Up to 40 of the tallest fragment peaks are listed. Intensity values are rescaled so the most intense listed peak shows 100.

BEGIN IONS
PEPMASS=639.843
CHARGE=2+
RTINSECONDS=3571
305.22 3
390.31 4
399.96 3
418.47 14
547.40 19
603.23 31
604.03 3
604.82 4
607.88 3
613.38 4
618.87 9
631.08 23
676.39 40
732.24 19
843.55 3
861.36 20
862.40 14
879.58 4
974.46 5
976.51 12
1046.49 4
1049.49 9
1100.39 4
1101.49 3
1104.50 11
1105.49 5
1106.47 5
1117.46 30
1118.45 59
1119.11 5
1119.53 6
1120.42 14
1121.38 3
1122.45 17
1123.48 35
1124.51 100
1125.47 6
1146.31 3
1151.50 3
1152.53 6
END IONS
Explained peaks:
390.31: a1+
418.47: b1+
547.40: b2+
603.23: y4+
604.03: y4+ isotope
631.08: precursor-H2O++
676.39: b3+
732.24: y5+
861.36: y6+
976.51: b5+
1104.50: b6+
1105.49: b6+ isotope
Suggested sequence: [+304.2071]-LEEWNQR
Est. probability: 0.99
Other possibilities: nothing close
Monoisotopic mass: 1277.6689 Da
Protein match: Clathrin light chain B (Cltb, Q6IRU5)
Protein positions: 136-142
Organism: Mus musculus
Termini: one end was not made by the enzyme
Order not fixed by the main ion series: W4-N5

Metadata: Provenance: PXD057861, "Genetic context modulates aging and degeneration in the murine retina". Sample origin: Mus musculus. The sample: material: retina; mixed conditions: nine mouse strains at 4, 12 and 18 months, both sexes, plus pooled carrier channel. Protein cleavage by trypsin. Recorded with CID fragmentation (instrument: Orbitrap Eclipse). MS2 resolution: low (0.5 m/z tolerance).